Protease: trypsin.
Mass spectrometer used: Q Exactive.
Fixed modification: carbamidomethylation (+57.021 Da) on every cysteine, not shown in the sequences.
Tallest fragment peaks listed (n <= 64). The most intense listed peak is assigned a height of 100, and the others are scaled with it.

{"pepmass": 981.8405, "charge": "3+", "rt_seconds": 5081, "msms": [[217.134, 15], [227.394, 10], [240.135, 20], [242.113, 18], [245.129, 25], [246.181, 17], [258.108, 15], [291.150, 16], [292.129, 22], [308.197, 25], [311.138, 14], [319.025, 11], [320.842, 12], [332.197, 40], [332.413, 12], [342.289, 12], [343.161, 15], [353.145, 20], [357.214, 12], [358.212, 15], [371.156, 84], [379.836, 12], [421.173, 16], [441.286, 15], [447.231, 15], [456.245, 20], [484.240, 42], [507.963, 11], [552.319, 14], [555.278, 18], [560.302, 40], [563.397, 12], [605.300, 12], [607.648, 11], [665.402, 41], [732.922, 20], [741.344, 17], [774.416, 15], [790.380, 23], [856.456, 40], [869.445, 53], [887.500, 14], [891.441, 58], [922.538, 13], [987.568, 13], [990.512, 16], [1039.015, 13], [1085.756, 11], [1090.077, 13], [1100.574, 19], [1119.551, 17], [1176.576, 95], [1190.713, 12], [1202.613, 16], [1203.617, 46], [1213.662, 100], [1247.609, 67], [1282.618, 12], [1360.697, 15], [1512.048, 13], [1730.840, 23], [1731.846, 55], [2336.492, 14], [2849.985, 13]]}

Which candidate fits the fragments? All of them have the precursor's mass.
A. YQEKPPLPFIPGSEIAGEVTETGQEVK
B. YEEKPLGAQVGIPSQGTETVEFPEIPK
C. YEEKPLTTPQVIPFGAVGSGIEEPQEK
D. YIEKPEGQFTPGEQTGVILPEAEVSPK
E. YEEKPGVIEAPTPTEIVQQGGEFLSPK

Candidate A.

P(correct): 99%
Fragment annotation:
242.113  PGS internal
246.181  y2
258.108  AGE internal
292.129  b2
308.197  PPL internal
357.214  y3-H2O
358.212  LPF internal
371.156  PGSE internal
421.173  b3
484.240  PGSEI internal
552.319  PPLPF internal
555.278  PGSEIA internal
560.302  y5
665.402  PPLPFI internal
856.456  b7
891.441  y8
990.512  y9
1100.574  b9
1119.551  y10
1176.576  y11
1213.662  b10
1247.609  y12
1360.697  y13
1730.840  y17